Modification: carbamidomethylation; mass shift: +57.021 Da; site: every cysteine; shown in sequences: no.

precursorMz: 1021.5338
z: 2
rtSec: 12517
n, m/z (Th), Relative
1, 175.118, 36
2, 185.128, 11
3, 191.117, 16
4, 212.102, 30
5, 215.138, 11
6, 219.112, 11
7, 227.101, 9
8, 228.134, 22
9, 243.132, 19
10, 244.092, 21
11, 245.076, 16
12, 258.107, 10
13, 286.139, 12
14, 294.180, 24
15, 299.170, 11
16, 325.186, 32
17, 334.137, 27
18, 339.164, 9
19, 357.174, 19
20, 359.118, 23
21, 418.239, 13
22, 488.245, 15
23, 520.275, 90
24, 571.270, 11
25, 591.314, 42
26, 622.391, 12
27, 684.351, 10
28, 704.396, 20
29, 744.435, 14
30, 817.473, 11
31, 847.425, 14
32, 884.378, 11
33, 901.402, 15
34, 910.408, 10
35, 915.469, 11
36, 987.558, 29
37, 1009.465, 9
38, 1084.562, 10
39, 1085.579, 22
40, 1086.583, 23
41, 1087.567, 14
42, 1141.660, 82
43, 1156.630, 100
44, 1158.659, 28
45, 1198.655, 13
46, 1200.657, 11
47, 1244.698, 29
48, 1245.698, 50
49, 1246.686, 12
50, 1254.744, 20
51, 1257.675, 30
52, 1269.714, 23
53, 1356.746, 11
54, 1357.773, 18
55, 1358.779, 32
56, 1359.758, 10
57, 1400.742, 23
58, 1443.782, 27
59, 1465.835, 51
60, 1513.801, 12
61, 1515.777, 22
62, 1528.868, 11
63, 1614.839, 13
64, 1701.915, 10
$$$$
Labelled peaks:
a2 191.117
b2 219.112
y2 294.180
PNL internal 325.186
b3 334.137
DEN internal 359.118
y4 520.275
y5 591.314
PNLLLA internal 622.391
y6 704.396
y7 817.473
b8-17 884.378
b8 901.402
y10 1141.660
y11 1254.744
y13 1465.835
Best candidate: AFDENPNLPNLLLAPEFK (0.99)
Calculated mass: 2041.0520 Da; Error: +0.5 ppm; Explained intensity: 34%; Order not shown by the fragments: A1-F2, E4-N5, P6-N7, P9-L11, P15-E16, F17-K18

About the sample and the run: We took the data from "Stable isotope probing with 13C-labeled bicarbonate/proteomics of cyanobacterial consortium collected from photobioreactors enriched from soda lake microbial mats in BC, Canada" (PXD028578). Sampled organism(s): Phormidium sp. OSCR. Sample details: material: cell pellet; treatment: 13C-bicarbonate (2% 13C); setting: stirred photobioreactor, 16:8 h light:dark. enzyme=trypsin. Which instrument and fragmentation? Q Exactive and HCD.